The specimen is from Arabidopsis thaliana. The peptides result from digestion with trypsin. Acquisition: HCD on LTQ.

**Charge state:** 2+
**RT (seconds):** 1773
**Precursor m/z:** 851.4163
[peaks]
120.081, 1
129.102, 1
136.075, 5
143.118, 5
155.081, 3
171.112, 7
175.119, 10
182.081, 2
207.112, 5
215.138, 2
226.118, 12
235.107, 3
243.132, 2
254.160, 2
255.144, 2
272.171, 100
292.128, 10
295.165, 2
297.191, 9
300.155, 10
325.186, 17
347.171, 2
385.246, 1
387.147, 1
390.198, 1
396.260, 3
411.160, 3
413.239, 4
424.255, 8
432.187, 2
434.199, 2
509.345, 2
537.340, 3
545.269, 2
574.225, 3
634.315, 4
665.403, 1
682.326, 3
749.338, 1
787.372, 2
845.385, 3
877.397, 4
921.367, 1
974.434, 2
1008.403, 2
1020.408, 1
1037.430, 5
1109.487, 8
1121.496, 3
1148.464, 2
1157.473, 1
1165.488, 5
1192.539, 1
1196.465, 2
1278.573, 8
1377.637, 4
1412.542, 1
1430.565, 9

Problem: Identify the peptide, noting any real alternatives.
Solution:
1. PGAVVLQC(cam)GADSLSGDR (99%)

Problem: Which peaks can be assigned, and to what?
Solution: {"y1": 175.119, "y4": 434.199, "y6": 634.315, "y7": 749.338, "y9": 877.397, "y10": 1037.430, "y11": 1165.488, "y12": 1278.573, "y13": 1377.637, "b2": 155.081, "b3": 226.118, "b4": 325.186, "b5": 424.255, "b6": 537.340, "b7": 665.403, "y10-NH3": 1020.408, "y11-NH3": 1148.464, "a4": 297.191, "a5": 396.260, "a6": 509.345}